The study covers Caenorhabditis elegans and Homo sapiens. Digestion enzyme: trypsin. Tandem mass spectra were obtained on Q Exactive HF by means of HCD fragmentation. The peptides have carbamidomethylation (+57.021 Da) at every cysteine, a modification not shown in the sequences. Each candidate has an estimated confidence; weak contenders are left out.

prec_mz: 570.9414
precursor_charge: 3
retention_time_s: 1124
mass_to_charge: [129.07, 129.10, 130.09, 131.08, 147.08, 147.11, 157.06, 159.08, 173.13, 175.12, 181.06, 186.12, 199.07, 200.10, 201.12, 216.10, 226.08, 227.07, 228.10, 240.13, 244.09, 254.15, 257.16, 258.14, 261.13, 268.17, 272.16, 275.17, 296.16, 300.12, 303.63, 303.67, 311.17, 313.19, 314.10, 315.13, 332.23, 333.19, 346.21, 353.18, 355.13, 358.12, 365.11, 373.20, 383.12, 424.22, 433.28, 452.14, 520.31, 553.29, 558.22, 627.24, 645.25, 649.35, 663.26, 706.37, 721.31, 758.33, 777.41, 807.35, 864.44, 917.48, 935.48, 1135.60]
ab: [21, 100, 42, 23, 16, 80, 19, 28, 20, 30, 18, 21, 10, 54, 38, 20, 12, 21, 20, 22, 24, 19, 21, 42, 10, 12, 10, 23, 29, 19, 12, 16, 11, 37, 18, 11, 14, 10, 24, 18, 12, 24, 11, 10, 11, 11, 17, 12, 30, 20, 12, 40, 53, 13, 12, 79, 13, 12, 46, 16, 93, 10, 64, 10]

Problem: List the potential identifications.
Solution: QDSSSASLASAGESTGKK (99%)

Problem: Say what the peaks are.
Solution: AG internal (129.07), y1-H2O (129.10), y1-NH3 (130.09), SA-CO internal (131.08), y1 (147.11), SA internal (159.08), SL-CO internal (173.13), GK internal (186.12), SL internal (201.12), a2 (216.10), b2-H2O (226.08), b2-NH3 (227.07), b2 (244.09), ASL-H2O internal (254.15), ASL internal (272.16), b3-NH3 (314.10), y3 (332.23), y4 (433.28), y5 (520.31), b6-H2O (558.22), b7-H2O (645.25), y6 (649.35), b7 (663.26), y7 (706.37), b8-H2O (758.33), y8 (777.41), y9 (864.44), y10-H2O (917.48), y10 (935.48), y12 (1135.60)

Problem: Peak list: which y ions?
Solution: y1, y3, y4, y5, y6, y7, y8, y9, y10 and y12.

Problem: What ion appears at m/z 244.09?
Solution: Identity of m/z 244.09: b2 - the first 2 residues (QD), charge 1+.

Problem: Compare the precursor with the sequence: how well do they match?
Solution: The deviation from the calculated m/z of 570.9429 is -2.6 ppm.

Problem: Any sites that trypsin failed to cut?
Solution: 1 found, after K17.